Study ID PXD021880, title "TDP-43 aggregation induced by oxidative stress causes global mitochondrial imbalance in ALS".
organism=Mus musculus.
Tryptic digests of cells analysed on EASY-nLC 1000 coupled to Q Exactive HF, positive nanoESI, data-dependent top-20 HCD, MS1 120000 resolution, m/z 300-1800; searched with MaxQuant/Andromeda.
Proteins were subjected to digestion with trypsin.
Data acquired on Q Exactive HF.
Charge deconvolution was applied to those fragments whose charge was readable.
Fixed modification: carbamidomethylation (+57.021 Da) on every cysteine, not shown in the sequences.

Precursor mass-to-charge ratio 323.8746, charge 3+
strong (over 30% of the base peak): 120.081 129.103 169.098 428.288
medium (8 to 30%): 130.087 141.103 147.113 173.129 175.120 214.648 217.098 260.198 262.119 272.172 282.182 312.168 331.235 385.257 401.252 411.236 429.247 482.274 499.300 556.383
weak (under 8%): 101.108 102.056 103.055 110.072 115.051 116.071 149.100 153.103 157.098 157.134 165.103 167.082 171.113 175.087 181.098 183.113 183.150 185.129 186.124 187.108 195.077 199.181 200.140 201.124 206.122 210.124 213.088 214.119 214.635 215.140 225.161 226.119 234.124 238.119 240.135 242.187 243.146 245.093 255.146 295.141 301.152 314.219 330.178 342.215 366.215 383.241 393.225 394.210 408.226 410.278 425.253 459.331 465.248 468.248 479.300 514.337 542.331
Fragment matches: 101.11 immonium K, 129.10 y1-H2O, 130.09 y1-NH3, 147.11 y1, 173.13 a2, 183.11 b2-H2O, 201.12 b2, 214.65 b4^2+, 242.19 y2-H2O, 260.20 y2, 282.18 PAI internal, 331.24 y3, 342.22 KVN internal, 410.28 b4-H2O, 428.29 b4, 429.25 SKVN internal, 514.34 a5, 542.33 b5
Potential peptides:
- ISKVNPAIK: 90%
- GGVSLPALKK: 10%
Mods: none | Monoisotopic mass: 968.6019 Da | Error: +0.1 ppm | Protein: Prolactin-7D1 (Prl7d1, P04769) | Position in protein: 175-183 | Species: Mus musculus | Measured neutral mass: 968.602 Da | Peptide ends: one end was not made by the enzyme